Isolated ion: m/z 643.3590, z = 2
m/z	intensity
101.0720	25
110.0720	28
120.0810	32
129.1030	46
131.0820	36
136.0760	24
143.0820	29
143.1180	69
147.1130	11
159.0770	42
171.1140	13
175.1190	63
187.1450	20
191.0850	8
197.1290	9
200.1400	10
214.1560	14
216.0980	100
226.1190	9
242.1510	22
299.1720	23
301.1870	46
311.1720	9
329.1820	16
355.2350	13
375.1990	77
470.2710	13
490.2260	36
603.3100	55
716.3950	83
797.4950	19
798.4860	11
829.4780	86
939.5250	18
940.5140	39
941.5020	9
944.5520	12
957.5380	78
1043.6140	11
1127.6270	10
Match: SAGIQLLLDAER
Confidence in the match: near certain, 99%
Modified residues: none
Chemical formula: C55H96N16O19
Theoretical neutral mass: 1284.7038 Da
Mass error: -0.2 ppm
Share of listed intensity explained: 76%
Cleavages seen: 9 of 11
From protein: V-type proton ATPase subunit G (vma-10, P78713)
Position in protein: 6-17
Fragment matches:
imm(Q)	101.0720
a(2)	131.0820
internal-GI-CO	143.1180
b(2)	159.0770
internal-GI	171.1140
y(1)	175.1190
internal-IQ-CO	214.1560
b(3)	216.0980
internal-IQ	242.1510
internal-GIQ	299.1720
a(4)	301.1870
b(4)-H2O	311.1720
b(4)	329.1820
internal-IQL	355.2350
y(3)	375.1990
y(8)-H2O^2	470.2710
y(4)	490.2260
y(5)	603.3100
y(6)	716.3950
y(7)	829.4780
y(8)-H2O	939.5250
y(8)-NH3	940.5140
y(8)	957.5380

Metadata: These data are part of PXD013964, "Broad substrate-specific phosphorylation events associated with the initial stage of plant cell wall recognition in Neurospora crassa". Biological source: Neurospora crassa. Conditions of this sample: strain: FGSC 2489; genotype: wild type; medium: Vogel's salts, pre-grown on 2% sucrose; treatment: D-galacturonic acid + L-rhamnose; dose: 1 mM each; time: 2 minute. Proteins were cut into peptides with trypsin. The data come from Q Exactive.